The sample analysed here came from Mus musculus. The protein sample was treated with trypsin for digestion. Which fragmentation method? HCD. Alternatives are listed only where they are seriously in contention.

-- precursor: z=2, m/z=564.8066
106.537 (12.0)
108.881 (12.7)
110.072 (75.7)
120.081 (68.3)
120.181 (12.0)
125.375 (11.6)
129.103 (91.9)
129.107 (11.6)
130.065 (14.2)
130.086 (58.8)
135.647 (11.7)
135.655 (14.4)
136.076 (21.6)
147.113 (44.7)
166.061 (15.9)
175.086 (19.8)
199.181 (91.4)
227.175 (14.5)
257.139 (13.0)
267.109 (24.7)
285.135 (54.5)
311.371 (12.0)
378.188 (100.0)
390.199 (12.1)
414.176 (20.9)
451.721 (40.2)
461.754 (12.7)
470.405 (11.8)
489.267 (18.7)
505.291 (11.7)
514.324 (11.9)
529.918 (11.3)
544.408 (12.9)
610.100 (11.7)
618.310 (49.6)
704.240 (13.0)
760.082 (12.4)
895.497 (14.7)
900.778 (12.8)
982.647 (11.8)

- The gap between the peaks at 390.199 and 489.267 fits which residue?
  The interval measures 99.068 and matches valine (V), residue mass 99.068.

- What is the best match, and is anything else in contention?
  ILFHEVNEK
Certainty: almost certain
Alternative assignments: -

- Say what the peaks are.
  147.113 is y1 | 390.199 is y3 | 489.267 is y4 | 618.310 is y5 | 378.188 is y6^2 | 451.721 is y7^2 | 227.175 is b2 | 129.103 is y1-H2O | 130.086 is y1-NH3 | 199.181 is a2 | 257.139 is int FH-CO | 267.109 is int HE | 285.135 is int FH | 414.176 is int FHE | 110.072 is imm. H | 120.081 is imm. F

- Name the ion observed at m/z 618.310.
  The ion observed at m/z 618.310 is y5. It represents the last 5 residues (EVNEK), charge 1+.

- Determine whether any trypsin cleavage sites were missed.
  No.